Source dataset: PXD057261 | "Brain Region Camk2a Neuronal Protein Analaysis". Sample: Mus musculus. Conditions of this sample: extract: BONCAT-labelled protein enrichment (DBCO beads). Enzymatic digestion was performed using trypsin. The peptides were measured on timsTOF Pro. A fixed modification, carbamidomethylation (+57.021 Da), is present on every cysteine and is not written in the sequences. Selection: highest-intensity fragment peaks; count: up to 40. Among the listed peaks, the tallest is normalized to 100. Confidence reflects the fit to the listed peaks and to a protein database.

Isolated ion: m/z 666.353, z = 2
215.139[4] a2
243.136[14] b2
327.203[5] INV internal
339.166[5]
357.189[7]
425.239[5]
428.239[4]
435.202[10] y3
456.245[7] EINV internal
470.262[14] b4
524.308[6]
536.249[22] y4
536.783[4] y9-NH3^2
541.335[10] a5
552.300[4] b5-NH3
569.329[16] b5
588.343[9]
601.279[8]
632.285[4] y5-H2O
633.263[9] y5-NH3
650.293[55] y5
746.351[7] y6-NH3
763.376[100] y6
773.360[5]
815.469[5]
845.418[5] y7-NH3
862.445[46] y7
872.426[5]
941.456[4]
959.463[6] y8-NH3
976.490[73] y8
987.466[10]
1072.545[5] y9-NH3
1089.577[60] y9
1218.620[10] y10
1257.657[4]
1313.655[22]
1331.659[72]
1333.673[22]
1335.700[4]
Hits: {"IEINVLNTCQK": 0.99}
Modifications: only the fixed ones
Cleavages seen: 8 of 10
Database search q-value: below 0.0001
Protein's organism: Mus musculus
Precursor neutral mass: 1330.691 Da
Stretches of unproven order: C9-K11